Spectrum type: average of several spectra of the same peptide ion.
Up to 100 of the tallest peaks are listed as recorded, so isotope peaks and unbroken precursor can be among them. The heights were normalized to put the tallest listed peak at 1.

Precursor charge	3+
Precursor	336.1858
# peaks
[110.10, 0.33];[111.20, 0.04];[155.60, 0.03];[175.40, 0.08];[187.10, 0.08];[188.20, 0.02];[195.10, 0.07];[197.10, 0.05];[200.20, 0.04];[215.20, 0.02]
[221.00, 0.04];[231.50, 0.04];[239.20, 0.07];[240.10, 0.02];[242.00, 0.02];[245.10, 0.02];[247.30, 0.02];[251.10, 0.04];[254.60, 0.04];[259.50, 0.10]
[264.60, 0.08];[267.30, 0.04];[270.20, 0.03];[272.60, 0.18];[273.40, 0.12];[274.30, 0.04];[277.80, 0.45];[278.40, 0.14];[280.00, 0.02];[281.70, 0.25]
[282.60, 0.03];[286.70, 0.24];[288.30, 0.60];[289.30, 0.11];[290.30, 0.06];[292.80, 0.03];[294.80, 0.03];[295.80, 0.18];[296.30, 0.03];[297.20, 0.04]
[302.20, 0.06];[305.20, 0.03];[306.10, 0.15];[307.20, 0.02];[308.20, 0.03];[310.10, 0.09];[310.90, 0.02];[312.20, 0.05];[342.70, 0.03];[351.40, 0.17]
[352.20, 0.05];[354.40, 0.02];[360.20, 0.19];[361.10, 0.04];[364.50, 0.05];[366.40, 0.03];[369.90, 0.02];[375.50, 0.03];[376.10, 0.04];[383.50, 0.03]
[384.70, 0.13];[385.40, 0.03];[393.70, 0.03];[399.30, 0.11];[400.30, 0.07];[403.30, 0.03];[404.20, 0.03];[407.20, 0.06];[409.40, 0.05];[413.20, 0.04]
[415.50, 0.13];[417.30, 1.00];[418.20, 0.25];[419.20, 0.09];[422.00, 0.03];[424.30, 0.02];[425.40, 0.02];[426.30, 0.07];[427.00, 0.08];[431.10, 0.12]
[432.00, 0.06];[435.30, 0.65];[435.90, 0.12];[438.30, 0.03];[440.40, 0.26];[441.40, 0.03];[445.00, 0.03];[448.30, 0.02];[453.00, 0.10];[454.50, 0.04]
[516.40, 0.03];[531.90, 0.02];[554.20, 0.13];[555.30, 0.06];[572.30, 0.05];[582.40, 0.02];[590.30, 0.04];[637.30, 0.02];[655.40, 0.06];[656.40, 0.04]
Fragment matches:
110.10  imm H
277.80  y4++
286.70  b5-H2O++
288.30  y2+
295.80  b5++
351.40  b6-H2O++
360.20  b6++
384.70  y6++
399.30  y3-H2O+
417.30  y3+
418.20  y3+ iso1
435.30  y7++
554.20  y4+
555.30  y4+ iso1
590.30  b5+
655.40  y5+
Ranked matches:
- HTLTHEIR [99%]
Elemental formula: C43H71N15O13; Calculated mass: 1005.5356 Da; Intensity explained: 50%; Bond coverage: 6 of 7; Stretches of unproven order: I7-R8

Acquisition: Biological source: Escherichia coli. Note that fragmentation was by CID. Fragment masses are of low resolution, good to about 0.5 m/z.